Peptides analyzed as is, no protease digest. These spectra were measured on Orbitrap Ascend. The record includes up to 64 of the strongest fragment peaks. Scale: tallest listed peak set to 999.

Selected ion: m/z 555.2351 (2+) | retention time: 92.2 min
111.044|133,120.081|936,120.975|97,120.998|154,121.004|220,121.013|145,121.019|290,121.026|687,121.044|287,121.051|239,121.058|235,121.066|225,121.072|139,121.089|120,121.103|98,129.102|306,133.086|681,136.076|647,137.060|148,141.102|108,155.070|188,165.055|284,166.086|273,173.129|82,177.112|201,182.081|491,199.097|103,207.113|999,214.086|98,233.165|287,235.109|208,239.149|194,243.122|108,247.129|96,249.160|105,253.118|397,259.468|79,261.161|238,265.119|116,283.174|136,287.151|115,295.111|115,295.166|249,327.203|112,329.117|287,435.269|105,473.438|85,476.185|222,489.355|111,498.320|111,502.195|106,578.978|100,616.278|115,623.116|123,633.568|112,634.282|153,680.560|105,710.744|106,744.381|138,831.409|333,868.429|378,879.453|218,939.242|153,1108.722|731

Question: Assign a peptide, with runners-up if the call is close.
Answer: {"SFEGNVFM(ox)Y": "confident, 98%"}

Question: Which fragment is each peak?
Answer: {"Imm-F": 120.08, "Imm-Y": 136.08, "y1": 182.08, "a2": 207.11, "b2": 235.11, "y2-CH4SO": 265.12, "y2": 329.12, "y3": 476.19, "b6-H2O": 616.28, "b6": 634.28}